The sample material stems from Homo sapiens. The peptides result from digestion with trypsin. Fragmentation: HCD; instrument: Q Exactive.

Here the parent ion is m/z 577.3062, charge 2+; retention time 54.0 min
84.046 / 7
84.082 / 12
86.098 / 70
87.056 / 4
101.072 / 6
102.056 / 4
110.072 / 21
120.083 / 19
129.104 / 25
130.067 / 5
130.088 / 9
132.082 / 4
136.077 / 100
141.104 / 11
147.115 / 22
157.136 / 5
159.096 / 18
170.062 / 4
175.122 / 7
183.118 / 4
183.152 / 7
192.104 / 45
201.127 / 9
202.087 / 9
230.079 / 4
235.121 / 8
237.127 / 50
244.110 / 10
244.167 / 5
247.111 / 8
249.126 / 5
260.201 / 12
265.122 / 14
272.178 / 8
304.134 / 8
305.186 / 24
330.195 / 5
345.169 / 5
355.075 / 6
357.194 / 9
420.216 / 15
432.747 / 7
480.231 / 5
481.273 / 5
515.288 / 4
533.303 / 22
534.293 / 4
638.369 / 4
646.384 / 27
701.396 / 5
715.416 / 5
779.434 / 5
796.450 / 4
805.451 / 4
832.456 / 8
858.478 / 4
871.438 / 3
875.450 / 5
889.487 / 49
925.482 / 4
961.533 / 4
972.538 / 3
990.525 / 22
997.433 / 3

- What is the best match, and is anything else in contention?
  YTGWLLDGTK
Match confidence: very strong

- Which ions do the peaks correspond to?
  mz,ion
147.12,y1
305.19,y3
420.22,y4
533.30,y5
646.38,y6
832.46,y7
889.49,y8
990.53,y9
265.12,b2
129.10,y1-H2O
130.09,y1-NH3
515.29,y5-H2O
972.54,y9-H2O
247.11,b2-H2O
304.13,b3-H2O
237.13,a2
244.11,int(GW)
84.08,imm. K-NH3
86.10,imm. L/I
136.08,imm. Y
159.10,imm. W